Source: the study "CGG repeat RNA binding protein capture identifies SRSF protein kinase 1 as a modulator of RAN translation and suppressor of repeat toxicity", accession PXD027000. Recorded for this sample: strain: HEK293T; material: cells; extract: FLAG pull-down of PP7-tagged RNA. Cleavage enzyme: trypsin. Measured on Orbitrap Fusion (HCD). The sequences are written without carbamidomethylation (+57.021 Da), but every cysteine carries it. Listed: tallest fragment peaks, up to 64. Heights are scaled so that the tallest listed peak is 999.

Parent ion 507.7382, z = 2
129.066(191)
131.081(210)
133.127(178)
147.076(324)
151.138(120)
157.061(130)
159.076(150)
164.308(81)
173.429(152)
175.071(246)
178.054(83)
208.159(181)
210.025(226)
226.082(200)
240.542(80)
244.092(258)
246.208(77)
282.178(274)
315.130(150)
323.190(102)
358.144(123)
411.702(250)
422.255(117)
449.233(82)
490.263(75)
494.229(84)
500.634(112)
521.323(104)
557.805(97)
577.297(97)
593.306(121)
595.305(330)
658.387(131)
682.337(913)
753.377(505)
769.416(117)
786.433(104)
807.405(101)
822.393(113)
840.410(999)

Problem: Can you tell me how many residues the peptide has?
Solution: A total of 10 residues.

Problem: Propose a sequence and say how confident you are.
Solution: SSSASSPEMK(+4) (confidence 0.99)

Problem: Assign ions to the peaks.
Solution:
131.081  int(SA-CO)
133.127  y(1)-H2O
147.076  a(2)
151.138  y(1)
157.061  b(2)-H2O
159.076  int(SA)
175.071  b(2)
244.092  b(3)-H2O
282.178  y(2)
315.130  b(4)-H2O
358.144  int(PEM)
411.702  y(8)-H2O++
490.263  y(4)-H2O
577.297  y(5)-H2O
595.305  y(5)
682.337  y(6)
753.377  y(7)
822.393  y(8)-H2O
840.410  y(8)

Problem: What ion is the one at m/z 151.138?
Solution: m/z 151.138 is labelled y(1), which refers to the last residue (K), charge 1+.

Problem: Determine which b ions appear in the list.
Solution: b2.

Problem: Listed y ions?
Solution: y1, y2, y5, y6, y7 and y8.